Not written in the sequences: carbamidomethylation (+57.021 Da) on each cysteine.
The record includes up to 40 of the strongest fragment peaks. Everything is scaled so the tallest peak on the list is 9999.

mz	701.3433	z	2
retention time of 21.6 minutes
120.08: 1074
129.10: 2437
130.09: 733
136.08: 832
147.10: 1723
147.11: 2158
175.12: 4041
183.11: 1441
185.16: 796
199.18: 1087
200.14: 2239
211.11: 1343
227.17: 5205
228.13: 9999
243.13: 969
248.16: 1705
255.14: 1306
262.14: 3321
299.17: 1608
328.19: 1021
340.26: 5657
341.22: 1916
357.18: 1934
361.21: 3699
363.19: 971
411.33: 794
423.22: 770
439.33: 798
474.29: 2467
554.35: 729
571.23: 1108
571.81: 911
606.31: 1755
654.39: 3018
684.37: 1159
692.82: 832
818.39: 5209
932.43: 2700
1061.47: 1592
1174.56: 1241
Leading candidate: INLENPDSGVDTK
Estimated probability: 99%
Next best: none close
Modifications: none | Monoisotopic mass: 1400.6783 Da | Explained intensity: 48% | Backbone bonds with an ion: 8 of 12 | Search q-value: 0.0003 | Precursor neutral mass: 1400.672 Da
Labelled peaks: y1-H2O (129.10) | y1-NH3 (130.09) | y1 (147.11) | a2 (200.14) | b2-NH3 (211.11) | b2 (228.13) | internal LE (243.13) | y2 (248.16) | b3 (341.22) | internal NLE (357.18) | y3 (363.19) | internal PDSGVD (571.23) | y6 (606.31) | precursor-NH3++ (692.82) | y8 (818.39) | y9 (932.43) | y10 (1061.47) | y11 (1174.56)

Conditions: The specimen is from Arabidopsis thaliana. Sample details: material: anthers; time: flower stage 12-15; genotype: wild type; extract: anti-FLAG immunoprecipitation. Protease used: trypsin. Note that the data were acquired on LTQ with HCD fragmentation.